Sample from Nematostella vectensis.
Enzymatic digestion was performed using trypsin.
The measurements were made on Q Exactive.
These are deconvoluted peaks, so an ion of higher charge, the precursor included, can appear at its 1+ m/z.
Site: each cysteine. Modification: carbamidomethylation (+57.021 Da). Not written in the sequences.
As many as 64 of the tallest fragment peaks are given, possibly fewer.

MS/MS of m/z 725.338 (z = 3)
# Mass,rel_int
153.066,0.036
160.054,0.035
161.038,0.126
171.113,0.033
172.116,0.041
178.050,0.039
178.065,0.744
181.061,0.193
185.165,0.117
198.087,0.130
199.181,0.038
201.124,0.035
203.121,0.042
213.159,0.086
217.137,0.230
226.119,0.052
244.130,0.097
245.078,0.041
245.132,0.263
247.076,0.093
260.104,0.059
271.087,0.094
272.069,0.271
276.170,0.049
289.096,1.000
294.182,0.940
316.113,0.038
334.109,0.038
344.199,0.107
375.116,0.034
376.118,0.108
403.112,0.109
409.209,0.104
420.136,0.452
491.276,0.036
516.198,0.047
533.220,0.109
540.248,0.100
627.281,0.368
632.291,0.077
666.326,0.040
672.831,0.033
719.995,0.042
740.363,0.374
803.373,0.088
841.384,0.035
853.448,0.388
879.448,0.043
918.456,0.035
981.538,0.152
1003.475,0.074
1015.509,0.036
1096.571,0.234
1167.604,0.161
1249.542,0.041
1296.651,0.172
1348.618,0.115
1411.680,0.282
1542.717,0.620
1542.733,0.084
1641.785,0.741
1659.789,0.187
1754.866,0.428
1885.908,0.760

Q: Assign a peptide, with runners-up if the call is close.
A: CQMLVMDEADKLLSMDFK [99%]

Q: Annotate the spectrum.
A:
- 185.165: internal LV-CO
- 201.124: internal LS
- 213.159: internal LV
- 217.137: internal ML-CO
- 244.130: internal DK
- 245.078: internal DE
- 245.132: internal ML
- 247.076: internal MD
- 260.104: internal QM
- 271.087: b2-H2O
- 272.069: b2-NH3
- 276.170: y2-H2O
- 289.096: b2
- 294.182: y2
- 316.113: internal DEA
- 334.109: internal SMD
- 344.199: internal MLV
- 376.118: internal MDE
- 403.112: b3-NH3
- 409.209: y3
- 420.136: b3
- 491.276: y8++
- 516.198: b4-NH3
- 533.220: b4
- 540.248: y4
- 627.281: y5
- 632.291: b5
- 740.363: y6
- 853.448: y7
- 981.538: y8
- 1096.571: y9
- 1167.604: y10
- 1296.651: y11
- 1411.680: y12
- 1542.717: y13
- 1641.785: y14
- 1754.866: y15
- 1885.908: y16

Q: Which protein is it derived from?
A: RNA helicase (NEMVEDRAFT_v1g167719, A7S8H2), residues 190 to 207.

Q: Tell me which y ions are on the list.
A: y2, y3, y4, y5, y6, y7, y8, y9, y10, y11, y12, y13, y14, y15 and y16.

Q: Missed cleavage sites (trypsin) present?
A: Number missed: 1, directly after K11.